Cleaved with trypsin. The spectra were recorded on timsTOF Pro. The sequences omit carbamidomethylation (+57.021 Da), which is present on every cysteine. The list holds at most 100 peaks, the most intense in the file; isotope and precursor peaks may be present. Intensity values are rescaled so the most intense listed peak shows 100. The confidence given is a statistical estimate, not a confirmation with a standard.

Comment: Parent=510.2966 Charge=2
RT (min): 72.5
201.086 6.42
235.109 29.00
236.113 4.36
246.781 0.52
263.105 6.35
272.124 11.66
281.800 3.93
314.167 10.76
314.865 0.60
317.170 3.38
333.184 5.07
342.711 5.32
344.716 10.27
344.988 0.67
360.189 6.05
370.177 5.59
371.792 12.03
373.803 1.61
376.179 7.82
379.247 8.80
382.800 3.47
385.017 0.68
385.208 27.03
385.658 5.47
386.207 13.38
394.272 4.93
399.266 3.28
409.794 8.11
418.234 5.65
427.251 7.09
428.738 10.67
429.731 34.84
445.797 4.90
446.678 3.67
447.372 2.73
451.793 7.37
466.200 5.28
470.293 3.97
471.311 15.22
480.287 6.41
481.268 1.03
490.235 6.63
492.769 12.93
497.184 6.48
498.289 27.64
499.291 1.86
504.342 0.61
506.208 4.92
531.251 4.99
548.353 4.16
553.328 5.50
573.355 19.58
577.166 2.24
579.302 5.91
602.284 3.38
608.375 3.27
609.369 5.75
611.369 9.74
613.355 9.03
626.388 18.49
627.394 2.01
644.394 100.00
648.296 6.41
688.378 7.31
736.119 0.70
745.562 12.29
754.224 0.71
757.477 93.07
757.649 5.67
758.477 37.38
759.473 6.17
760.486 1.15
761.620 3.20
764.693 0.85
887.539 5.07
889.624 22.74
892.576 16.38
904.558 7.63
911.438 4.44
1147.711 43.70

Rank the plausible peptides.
{"DFIAEAILK": "85%"}

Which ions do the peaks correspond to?
573.355 y5, 644.394 y6 +A, 757.477 y7 +I, 379.247 y7^2, 904.558 y8 +F, 263.105 b2 +DF, 626.388 y6-H2O, 887.539 y8-NH3, 235.109 a2, 272.124 internal AEA, 385.208 internal IAEA, 236.113 a2 M+1, 627.394 y6-H2O M+1, 758.477 y7 M+1